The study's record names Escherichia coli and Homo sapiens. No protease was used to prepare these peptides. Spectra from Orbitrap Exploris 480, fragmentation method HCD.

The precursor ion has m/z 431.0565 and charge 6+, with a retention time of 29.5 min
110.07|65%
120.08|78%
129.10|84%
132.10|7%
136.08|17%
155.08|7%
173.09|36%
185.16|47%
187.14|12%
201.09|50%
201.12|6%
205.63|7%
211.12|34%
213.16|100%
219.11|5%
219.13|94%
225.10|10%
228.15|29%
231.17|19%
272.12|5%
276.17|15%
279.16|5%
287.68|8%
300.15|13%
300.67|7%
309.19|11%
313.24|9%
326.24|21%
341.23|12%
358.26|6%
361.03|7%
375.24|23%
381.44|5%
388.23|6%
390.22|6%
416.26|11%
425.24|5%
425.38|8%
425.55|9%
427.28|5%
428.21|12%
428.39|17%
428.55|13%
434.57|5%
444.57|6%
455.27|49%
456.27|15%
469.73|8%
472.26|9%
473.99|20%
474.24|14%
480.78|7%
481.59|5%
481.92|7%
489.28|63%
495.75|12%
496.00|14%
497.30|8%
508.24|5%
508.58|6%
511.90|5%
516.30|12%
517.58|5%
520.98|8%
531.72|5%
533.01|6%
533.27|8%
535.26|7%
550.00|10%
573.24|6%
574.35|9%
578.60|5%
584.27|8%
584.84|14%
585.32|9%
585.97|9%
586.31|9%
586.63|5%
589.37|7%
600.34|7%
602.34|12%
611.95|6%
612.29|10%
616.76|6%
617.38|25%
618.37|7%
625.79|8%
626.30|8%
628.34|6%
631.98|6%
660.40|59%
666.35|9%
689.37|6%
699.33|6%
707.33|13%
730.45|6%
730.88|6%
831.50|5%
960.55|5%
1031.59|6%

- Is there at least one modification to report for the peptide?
  Modifications to report: none.

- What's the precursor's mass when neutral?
  By the relation M = (m/z − 1.00728) × 6, M is 2580.295 Da.

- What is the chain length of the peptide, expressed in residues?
  Residues: 22.

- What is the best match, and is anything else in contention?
  1. ARLNFSHGTHEYHAETIKNVRT (0.99)

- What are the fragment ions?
  110.07 (immonium H), 120.08 (immonium F), 136.08 (immonium Y), 173.09 (int AE-CO), 201.09 (int AE), 211.12 (b2-NH3), 219.13 (b4-H2O 2+), 225.10 (int SH), 228.15 (b2), 276.17 (y2), 300.67 (y5-NH3 2+), 309.19 (y5 2+), 313.24 (a3), 341.23 (b3), 375.24 (y3), 390.22 (y10 3+), 416.26 (y7 2+), 427.28 (a4), 428.21 (precursor-NH3 6+), 444.57 (y11 3+), 455.27 (b4), 472.26 (y8-NH3 2+), 480.78 (y8 2+), 489.28 (y4), 516.30 (y9 2+), 517.58 (b13 3+), 533.27 (y13 3+), 584.27 (b15 3+), 584.84 (y10 2+), 585.32 (b5-NH3), 585.97 (y15 3+), 600.34 (y5-NH3), 602.34 (b5), 617.38 (y5), 625.79 (b11 2+), 666.35 (y11 2+), 689.37 (b6), 707.33 (b12 2+), 730.45 (y6), 730.88 (y12 2+), 831.50 (y7), 960.55 (y8), 1031.59 (y9)